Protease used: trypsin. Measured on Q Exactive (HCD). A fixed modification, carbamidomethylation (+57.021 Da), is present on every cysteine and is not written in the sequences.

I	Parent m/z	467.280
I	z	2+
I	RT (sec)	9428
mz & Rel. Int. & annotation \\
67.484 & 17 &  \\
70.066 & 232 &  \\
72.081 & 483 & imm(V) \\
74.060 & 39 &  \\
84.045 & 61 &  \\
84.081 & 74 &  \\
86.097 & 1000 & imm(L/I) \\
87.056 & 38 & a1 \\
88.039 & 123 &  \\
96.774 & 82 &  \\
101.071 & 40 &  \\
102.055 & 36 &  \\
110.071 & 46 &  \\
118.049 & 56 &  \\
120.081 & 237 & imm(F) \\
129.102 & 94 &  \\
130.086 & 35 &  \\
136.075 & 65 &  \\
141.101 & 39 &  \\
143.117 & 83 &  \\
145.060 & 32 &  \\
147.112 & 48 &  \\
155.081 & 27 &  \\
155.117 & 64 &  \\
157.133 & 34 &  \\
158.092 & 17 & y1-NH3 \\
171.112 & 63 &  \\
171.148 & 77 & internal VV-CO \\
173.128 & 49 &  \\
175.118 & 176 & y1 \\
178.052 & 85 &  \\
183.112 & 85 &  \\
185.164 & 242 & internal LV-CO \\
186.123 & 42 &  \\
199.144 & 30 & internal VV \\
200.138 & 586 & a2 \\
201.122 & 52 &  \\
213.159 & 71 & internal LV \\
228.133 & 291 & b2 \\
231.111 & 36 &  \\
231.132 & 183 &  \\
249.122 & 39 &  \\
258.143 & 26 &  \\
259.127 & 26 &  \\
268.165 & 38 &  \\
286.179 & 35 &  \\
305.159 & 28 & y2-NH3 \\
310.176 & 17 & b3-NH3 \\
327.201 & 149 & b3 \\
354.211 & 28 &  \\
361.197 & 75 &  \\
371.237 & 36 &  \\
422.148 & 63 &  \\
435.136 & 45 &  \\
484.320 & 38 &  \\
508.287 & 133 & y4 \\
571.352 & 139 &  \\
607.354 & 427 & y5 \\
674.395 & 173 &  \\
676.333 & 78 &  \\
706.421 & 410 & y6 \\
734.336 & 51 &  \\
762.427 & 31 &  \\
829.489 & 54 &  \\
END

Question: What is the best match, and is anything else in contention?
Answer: NLVVSVFR
Conf.: 98%

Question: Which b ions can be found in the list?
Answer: b2 and b3.

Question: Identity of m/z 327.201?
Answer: The ion b3 gives the peak at m/z 327.201; it corresponds to the first 3 residues (NLV), charge 1+.

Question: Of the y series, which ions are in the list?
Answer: y1, y4, y5 and y6.